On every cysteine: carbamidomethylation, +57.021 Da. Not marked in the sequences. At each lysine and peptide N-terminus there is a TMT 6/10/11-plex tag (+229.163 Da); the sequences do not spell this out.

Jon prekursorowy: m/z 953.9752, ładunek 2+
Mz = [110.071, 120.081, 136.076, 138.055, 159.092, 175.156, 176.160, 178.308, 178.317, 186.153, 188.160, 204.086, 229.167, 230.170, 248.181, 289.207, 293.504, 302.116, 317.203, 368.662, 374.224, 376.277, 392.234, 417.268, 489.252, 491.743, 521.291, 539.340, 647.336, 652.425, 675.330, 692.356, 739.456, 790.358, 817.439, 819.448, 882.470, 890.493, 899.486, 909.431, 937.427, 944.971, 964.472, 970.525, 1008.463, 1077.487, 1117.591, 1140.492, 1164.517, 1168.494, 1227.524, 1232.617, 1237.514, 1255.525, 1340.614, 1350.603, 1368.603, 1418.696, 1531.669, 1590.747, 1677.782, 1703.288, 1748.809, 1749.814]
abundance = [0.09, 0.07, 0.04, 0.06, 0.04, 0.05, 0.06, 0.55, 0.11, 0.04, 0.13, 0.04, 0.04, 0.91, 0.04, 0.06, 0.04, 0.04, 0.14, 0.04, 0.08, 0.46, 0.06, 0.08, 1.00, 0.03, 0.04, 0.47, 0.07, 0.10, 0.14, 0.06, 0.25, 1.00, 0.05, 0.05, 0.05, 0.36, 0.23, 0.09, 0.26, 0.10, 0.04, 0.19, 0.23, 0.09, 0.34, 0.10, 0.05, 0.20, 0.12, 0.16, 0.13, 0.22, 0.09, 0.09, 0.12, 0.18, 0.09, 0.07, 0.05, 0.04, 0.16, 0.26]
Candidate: SGDWDFACSIYK
Match confidence: 99%
Mods: only the fixed ones; Molecular formula: C81[13C]8H129N17[15N]2O25S; Calculated mass: 1905.9337 Da; Mass error: +1.1 ppm; Observed mass: 1905.936 Da
Annotated peaks: 489.252 -> b3, 790.358 -> b5, 230.170 -> cleaved tag, 539.340 -> y2, 376.277 -> y1, 1117.591 -> y7, 937.427 -> b6, 739.456 -> y4, 899.486 -> y5, 1008.463 -> b7, 1255.525 -> b9, 1168.494 -> b8, 970.525 -> y6, 1418.696 -> y9, 1232.617 -> y8, 317.203 -> b1, 675.330 -> b4, 1237.514 -> b9-H2O, 1227.524 -> a9, 1368.603 -> b10, 944.971 -> precursor-H2O^2, 652.425 -> y3, 1140.492 -> a8, 909.431 -> a6, 1340.614 -> a10, 1350.603 -> b10-H2O, 1531.669 -> b11, 374.224 -> b2, 1590.747 -> y11, 120.081 -> immonium F, 647.336 -> a4, 289.207 -> a1, 136.076 -> immonium Y, 159.092 -> immonium W, 302.116 -> internal-DW

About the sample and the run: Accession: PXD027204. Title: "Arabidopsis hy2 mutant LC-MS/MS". Sample organism: Arabidopsis thaliana. Sample conditions: strain: Col-4; material: seedlings; genotype: wild type; medium: half-strength Murashige and Skoog, 1% sucrose, agar; fraction: 5. Proteolytic enzyme: trypsin. Acquisition details: instrument Orbitrap Fusion Lumos, fragmentation HCD.